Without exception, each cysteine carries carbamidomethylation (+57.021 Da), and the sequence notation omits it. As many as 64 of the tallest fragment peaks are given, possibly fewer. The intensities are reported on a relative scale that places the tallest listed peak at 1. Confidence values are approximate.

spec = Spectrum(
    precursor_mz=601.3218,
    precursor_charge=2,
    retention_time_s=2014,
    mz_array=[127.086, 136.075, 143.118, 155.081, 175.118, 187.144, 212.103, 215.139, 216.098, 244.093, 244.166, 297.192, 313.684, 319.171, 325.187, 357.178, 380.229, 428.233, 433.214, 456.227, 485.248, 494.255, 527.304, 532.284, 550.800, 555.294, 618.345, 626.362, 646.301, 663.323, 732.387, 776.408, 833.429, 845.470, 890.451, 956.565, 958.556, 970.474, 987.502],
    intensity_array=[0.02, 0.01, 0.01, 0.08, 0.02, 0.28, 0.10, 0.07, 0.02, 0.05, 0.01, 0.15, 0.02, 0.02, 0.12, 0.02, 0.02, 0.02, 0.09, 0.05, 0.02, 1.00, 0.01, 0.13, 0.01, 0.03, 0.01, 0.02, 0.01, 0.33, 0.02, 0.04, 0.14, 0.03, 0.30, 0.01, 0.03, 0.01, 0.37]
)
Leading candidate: TLPGGIMVNGSR
Est. probability: 0.99
Close rivals: -
Modifications: none
Chemical formula: C50H88N16O16S
Calculated mass: 1200.6285 Da
Precursor error: +0.5 ppm
Explained intensity: 87%
Measured neutral mass: 1200.629 Da
Residues whose order the peaks leave open: G10-S11
Assignments: 127.086 is int(PG-CO) | 155.081 is int(PG) | 175.118 is y1+ | 187.144 is a2+ | 212.103 is int(PGG) | 215.139 is b2+ | 319.171 is y3+ | 325.187 is int(LPGG) | 433.214 is y4+ | 456.227 is int(PGGIM) | 485.248 is y10-H2O++ | 494.255 is y10++ | 532.284 is y5+ | 550.800 is y11++ | 555.294 is int(PGGIMV) | 646.301 is y6-NH3+ | 663.323 is y6+ | 776.408 is y7+ | 833.429 is y8+ | 890.451 is y9+ | 970.474 is y10-NH3+ | 987.502 is y10+

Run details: Recorded for this sample: run type: standard. Acquired with HCD fragmentation. These are synthetic peptides, not a digest.